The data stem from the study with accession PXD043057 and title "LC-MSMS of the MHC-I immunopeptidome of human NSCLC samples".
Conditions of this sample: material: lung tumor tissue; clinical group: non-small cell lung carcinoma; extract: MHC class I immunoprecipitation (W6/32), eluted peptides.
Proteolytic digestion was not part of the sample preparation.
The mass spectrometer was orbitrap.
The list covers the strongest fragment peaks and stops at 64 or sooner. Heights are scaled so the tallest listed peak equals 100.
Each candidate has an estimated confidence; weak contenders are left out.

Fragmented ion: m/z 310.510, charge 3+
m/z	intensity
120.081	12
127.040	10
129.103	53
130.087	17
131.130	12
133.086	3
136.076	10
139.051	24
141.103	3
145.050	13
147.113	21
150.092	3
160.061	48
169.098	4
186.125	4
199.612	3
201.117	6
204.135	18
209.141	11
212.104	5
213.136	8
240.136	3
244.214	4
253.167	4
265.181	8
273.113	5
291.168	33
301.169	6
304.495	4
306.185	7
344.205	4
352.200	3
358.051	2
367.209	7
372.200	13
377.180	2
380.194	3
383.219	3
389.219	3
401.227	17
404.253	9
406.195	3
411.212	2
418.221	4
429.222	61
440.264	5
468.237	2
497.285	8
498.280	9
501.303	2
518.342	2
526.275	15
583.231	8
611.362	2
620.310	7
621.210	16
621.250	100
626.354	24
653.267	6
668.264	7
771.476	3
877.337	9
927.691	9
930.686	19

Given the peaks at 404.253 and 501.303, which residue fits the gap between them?
Here the gap is 97.050, a match for proline (P) with its residue mass of 97.053.

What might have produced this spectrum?
GSRAGPLSGK
Reliability: 99%

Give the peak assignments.
429.222 -> b5, 129.103 -> y1-H2O, 291.168 -> y3, 147.113 -> y1, 204.135 -> y2, 130.087 -> y1-NH3, 401.227 -> a5, 526.275 -> b6, 372.200 -> b4, 404.253 -> y4, 498.280 -> a6, 344.205 -> a4, 186.125 -> y2-H2O, 411.212 -> b5-H2O, 501.303 -> y5

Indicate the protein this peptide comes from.
Probable ATP-dependent RNA helicase DDX5 (DDX5, P17844), residues 23 to 32.

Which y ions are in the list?
y1, y2, y3, y4 and y5.